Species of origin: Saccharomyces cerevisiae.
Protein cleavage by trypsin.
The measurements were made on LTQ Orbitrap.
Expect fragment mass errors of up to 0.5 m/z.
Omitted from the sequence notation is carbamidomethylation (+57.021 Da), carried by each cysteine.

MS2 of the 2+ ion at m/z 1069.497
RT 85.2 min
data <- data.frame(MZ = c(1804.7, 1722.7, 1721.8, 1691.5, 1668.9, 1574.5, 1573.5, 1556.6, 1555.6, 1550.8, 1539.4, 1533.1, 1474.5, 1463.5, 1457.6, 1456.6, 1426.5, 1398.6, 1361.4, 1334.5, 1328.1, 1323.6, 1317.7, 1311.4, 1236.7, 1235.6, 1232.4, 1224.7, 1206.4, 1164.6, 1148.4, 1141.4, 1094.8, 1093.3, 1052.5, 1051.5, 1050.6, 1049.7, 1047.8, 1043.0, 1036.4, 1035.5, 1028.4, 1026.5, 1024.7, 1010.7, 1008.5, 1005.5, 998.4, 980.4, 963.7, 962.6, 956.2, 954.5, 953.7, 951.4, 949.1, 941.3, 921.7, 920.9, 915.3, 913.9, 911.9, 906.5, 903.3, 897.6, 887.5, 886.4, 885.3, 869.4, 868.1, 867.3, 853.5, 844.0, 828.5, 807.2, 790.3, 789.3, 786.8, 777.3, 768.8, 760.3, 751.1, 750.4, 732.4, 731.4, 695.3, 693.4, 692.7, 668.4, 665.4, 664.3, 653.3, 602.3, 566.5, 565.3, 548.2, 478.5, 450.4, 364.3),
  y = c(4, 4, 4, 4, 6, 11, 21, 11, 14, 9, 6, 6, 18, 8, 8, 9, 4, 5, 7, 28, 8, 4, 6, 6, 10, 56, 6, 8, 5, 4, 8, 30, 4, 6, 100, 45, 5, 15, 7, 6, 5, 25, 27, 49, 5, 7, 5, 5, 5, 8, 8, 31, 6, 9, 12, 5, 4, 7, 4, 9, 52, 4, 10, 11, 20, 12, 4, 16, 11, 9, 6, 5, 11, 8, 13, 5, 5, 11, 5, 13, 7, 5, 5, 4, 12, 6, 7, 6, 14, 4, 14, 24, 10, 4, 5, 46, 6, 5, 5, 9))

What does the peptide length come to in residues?
Its length is 20 residues.

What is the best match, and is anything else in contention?
DVTTGNSEVSLEEIVSNGCK (99%)

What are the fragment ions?
  1235.6 y11
  565.3 y5
  962.6 y18++
  1334.5 y12
  1035.5 y9
  664.3 y6
  1573.5 b15
  903.3 b9
  1474.5 b14
  886.4 b9-NH3
  1555.6 b15-H2O
  777.3 y7
  732.4 y13++
  1574.5 b15 M+1
  885.3 b9-H2O
  906.5 y8
  911.9 y17++
  1236.7 y11 M+1
  1456.6 b14-H2O
  1550.8 y14
  364.3 y3
  1148.4 y10
  1463.5 y13
  1361.4 b13
  1317.7 y12-NH3
  548.2 y5-NH3
  1232.4 b12
  1036.4 y9 M+1
  760.3 y7-NH3
  887.5 b9-NH3 M+1
  1804.7 y17-H2O
  1722.7 y16 M+1
  1721.8 y16

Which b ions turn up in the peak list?
b9, b12, b13, b14 and b15.

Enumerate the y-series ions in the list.
y3, y5, y6, y7, y8, y9, y10, y11, y12, y13, y14, y16, y17 and y18.

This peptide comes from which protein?
Multisubstrate pseudouridine synthase 7 (PUS7, Q08647), residues 313 to 332.